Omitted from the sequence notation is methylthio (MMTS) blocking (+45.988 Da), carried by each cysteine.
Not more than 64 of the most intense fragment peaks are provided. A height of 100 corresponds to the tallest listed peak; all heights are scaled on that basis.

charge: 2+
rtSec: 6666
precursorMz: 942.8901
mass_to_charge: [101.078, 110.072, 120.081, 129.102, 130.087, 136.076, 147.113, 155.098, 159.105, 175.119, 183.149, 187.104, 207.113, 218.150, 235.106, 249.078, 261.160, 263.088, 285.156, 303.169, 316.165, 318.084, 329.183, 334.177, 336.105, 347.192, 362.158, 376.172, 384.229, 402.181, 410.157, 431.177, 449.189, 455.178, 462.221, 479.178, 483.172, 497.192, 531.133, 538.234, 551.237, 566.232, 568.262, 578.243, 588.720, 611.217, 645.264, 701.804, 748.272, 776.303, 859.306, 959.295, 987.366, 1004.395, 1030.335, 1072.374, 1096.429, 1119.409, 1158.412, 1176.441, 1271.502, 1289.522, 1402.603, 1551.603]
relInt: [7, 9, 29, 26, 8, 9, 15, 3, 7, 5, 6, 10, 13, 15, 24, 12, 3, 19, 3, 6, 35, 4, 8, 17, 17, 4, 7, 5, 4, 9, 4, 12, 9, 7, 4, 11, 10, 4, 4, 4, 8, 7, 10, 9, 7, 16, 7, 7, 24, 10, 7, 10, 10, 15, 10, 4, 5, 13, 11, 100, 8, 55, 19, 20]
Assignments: 147.113 is y1; 218.150 is y2; 347.192 is y3; 462.221 is y4; 611.217 is y5; 748.272 is y6; 1004.395 is y8; 1119.409 is y9; 1176.441 is y10; 588.720 is y10(2+); 1289.522 is y11; 645.264 is y11(2+); 1402.603 is y12; 701.804 is y12(2+); 1551.603 is y13; 776.303 is y13(2+); 235.106 is b2; 334.177 is b3; 483.172 is b4; 129.102 is y1-H2O; 130.087 is y1-NH3; 329.183 is y3-H2O; 859.306 is y7-NH3; 987.366 is y8-NH3; 1158.412 is y10-H2O; 1271.502 is y11-H2O; 316.165 is b3-H2O; 578.243 is b5-H2O; 207.113 is a2; 455.178 is a4; 263.088 is int. CL; 336.105 is int. SVC; 362.158 is int. VCL; 376.172 is int. CLL; 449.189 is int. SVCL; 531.133 is int. HCDE; 110.072 is Imm-H; 120.081 is Imm-F
Candidate: FSVCLLGDQQHCDEAK
Conf.: secure
Competing matches: nothing close
Formula: C77H121N21O26S4; Error: -1.0 ppm; Intensity explained: 78%; Bonds covered: 13 of 15; Observed mass: 1883.766 Da; Residues the ladder does not order: F1-S2

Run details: The sample under study is from Gallus gallus. Protein digestion was performed with trypsin. The spectra were recorded on Q Exactive.